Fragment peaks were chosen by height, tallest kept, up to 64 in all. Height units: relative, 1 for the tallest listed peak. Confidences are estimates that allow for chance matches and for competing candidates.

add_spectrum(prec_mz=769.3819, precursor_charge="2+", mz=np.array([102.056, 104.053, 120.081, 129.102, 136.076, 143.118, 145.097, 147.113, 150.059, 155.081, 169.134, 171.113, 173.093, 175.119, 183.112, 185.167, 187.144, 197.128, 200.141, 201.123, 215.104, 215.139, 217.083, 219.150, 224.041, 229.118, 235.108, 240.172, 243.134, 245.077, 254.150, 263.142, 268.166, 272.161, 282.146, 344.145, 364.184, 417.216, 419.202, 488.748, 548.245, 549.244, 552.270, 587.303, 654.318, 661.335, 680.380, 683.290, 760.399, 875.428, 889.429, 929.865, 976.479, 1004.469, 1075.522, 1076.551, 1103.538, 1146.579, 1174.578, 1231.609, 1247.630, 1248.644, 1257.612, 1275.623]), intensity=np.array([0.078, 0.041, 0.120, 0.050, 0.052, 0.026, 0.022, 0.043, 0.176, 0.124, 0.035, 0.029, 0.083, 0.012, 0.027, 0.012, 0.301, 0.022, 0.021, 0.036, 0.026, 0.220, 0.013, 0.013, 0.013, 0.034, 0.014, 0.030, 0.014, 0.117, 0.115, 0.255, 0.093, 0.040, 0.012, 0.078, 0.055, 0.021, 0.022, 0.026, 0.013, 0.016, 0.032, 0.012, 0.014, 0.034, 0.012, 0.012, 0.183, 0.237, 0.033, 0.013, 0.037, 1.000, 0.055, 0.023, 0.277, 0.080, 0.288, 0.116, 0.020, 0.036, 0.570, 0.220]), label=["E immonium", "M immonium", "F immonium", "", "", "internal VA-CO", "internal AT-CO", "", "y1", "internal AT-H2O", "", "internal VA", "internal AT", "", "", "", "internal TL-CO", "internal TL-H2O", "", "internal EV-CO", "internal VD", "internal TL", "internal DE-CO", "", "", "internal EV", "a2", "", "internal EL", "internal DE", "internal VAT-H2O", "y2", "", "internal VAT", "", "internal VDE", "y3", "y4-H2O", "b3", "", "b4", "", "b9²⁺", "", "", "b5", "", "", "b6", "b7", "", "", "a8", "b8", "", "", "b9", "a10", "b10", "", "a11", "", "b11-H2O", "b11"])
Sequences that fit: {"DFRELVDEVATLM": "almost certain"}
Chemical formula: C67H108N16O23S; Calculated monoisotopic mass: 1536.7494 Da; Backbone bonds with an ion: 10 of 12; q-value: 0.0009; Protein match: Uracil phosphoribosyltransferase (upp, P39149); Protein's organism: Bacillus subtilis; Cleavage: one end was not made by the enzyme; Residues whose order the peaks leave open: D1-R3

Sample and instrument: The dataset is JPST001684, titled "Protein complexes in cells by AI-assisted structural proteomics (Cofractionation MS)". Taxon: Bacillus subtilis subsp. subtilis str. 168. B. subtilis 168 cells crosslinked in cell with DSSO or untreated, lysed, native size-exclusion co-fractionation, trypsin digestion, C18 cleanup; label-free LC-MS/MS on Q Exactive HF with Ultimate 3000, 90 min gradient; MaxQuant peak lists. The sample: strain: 168. The protease used was trypsin.